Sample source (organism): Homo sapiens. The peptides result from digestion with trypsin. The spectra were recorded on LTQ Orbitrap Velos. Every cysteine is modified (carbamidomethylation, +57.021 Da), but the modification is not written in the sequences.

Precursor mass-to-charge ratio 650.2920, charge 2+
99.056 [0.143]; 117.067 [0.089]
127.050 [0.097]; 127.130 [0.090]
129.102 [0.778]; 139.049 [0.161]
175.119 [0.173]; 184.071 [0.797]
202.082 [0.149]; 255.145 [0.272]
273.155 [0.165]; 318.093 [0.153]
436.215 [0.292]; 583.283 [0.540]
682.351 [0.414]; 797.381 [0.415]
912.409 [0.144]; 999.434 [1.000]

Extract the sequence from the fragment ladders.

Neutral mass 1298.569 Da (precursor m/z 650.2920, 2+).

With water plus a proton (19.018) as the starting point, the y ladder from the C-terminus reads:
y1 175.119: +156.101 = R
y ion 436.215: +261.096 = a gap that could be C(+57.02) + T, or F + N, or M(+15.99) + N
y ion 583.283: +147.068 = F
y ion 682.351: +99.068 = V
y ion 797.381: +115.030 = D
y ion 912.409: +115.028 = D
y ion 999.434: +87.025 = S
From the end of the y ladder to the whole peptide (MH+): 300.14 = a gap of unknown composition

Putting the steps together: {300.14}SDDVF{261.096}R. This is not a full sequence.

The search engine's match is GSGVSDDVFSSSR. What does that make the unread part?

GSGV weighs 300.143, for the gap of 300.14.
SSS weighs 261.096, for the gap of 261.096.
Calculated mass 1298.574 Da; observed 1298.569 Da.

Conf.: almost certain, 99%
Peaks accounted for: 999.434 = y9; 184.071 = b3-H2O; 583.283 = y5; 797.381 = y7; 682.351 = y6; 436.215 = y4; 175.119 = y1; 318.093 = int SDD; 202.082 = b3; 912.409 = y8; 127.050 = b2-H2O; 117.067 = a2